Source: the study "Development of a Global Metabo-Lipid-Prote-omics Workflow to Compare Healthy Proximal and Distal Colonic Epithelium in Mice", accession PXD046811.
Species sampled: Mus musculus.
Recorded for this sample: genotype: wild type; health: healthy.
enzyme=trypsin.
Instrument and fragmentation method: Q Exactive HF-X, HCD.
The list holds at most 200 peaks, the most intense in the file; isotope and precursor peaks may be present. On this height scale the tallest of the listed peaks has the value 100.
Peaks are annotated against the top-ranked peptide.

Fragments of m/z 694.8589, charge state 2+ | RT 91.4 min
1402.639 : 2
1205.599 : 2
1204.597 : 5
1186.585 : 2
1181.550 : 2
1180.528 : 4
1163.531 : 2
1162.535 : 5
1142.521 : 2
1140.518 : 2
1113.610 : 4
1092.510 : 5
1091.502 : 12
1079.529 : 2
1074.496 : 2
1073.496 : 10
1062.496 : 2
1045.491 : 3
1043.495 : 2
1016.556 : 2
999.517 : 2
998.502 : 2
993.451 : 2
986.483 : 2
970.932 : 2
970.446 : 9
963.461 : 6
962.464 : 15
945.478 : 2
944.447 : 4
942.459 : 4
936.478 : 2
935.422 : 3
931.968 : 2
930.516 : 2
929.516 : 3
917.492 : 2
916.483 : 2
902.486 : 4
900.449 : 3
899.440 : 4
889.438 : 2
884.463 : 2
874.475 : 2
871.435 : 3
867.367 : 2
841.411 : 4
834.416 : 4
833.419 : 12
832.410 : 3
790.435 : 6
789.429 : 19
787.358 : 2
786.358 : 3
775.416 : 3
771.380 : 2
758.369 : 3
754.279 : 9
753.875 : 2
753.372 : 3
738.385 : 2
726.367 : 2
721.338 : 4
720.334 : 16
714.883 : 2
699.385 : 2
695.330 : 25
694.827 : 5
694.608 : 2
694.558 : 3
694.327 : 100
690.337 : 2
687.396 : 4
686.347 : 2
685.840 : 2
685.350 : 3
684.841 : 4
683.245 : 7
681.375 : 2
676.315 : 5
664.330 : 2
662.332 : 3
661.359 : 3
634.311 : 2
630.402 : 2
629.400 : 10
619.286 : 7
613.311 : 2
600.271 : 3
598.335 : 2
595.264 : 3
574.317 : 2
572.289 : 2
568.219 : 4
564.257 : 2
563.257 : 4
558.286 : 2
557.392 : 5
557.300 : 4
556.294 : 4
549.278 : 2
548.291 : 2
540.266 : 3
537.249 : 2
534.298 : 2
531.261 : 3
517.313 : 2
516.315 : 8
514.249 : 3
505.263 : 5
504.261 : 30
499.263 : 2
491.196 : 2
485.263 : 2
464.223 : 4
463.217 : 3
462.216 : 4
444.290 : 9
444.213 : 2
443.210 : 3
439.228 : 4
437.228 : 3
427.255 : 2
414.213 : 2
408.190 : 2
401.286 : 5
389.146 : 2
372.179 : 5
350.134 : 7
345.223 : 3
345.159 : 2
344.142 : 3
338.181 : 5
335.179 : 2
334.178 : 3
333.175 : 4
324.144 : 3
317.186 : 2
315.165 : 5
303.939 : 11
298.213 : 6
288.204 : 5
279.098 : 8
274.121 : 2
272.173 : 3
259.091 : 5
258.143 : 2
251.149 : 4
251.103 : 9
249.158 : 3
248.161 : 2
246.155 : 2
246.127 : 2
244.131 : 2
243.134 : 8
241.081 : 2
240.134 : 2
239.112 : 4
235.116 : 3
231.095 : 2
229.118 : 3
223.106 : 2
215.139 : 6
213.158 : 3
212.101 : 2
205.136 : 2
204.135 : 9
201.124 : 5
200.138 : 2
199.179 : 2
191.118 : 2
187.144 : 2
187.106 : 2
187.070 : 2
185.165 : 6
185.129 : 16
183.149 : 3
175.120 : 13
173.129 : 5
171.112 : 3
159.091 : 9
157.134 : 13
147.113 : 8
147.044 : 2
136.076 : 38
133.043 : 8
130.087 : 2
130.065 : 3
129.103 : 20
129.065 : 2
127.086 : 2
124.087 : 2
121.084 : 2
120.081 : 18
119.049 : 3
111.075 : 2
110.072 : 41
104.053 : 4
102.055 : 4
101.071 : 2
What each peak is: y1 (175.120), y4 (504.261), y5 (619.286), y6 (720.334), y7 (833.419), y8 (962.464), y9 (1091.502), y10 (1204.597), b2 (185.129), b3 (298.213), b4 (427.255), b5 (556.294), y8-18 (944.447), y9-18 (1073.496), y9-18^2 (537.249), y10-18 (1186.585), a2 (157.134), int. LEE (372.179), int. LLEE (485.263), imm E (102.055), imm M (104.053), y4 isotope (505.263), y6 isotope (721.338), y7 isotope (834.416), y8 isotope (963.461), y9-18 isotope (1074.496), y9 isotope (1092.510), y10 isotope (1205.599)
ID: ALLEELTDPTMR, probability 0.99
Elemental formula: C59H101N15O21S; Theoretical neutral mass: 1387.7017 Da; Precursor mass error: +1.1 ppm; Backbone bonds with an ion: 8 of 11; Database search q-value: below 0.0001; Order not shown by the fragments: A1-L2, P9-M11
Probably mixed in: DLDVAVLVGSM(+15.99)PR/2 at m/z 694.37, with b2 (229.118), y2 (272.173), b5 (514.249), y5 (563.257), y6 (662.332), y7 (775.416)